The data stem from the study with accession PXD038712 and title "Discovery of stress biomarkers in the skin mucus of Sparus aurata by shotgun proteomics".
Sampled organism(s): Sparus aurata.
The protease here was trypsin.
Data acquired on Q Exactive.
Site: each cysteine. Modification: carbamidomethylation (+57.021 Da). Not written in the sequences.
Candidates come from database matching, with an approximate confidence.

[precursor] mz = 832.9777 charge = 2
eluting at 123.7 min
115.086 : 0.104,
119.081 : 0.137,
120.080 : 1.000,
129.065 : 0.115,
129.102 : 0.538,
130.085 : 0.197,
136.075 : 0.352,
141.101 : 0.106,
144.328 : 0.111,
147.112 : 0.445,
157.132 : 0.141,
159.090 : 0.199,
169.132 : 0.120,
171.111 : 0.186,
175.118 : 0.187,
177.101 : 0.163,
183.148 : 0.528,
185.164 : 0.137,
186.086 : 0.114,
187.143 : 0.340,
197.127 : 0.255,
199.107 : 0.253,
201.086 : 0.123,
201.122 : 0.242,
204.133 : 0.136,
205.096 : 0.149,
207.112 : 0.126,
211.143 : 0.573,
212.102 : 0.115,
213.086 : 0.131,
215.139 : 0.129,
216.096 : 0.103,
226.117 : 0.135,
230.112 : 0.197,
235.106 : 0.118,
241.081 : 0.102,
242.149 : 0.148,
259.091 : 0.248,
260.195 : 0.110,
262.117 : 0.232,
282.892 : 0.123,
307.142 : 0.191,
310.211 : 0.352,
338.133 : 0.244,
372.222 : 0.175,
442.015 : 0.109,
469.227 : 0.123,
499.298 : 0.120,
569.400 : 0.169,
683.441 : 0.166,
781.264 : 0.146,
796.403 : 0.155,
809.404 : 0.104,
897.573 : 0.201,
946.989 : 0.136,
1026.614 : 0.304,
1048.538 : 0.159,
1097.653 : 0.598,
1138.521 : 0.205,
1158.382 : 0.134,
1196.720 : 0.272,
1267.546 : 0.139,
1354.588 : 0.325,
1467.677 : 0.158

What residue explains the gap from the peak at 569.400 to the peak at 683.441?
Gap of 114.041 observed, consistent with residue mass 114.043 for asparagine (N).

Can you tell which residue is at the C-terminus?
Lysine, K.

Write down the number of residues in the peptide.
15 residues long.

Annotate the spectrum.
147.11 → y1
260.20 → y2
569.40 → y5
683.44 → y6
897.57 → y8
1026.61 → y9
1097.65 → y10
1196.72 → y11
259.09 → b2
469.23 → b4
129.10 → y1-H2O
130.09 → y1-NH3
241.08 → b2-H2O
338.13 → b3-H2O
310.21 → internal PLV

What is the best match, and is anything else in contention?
EEPLVAETINPVLIK [99%]

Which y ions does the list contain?
y1, y2, y5, y6, y8, y9, y10 and y11.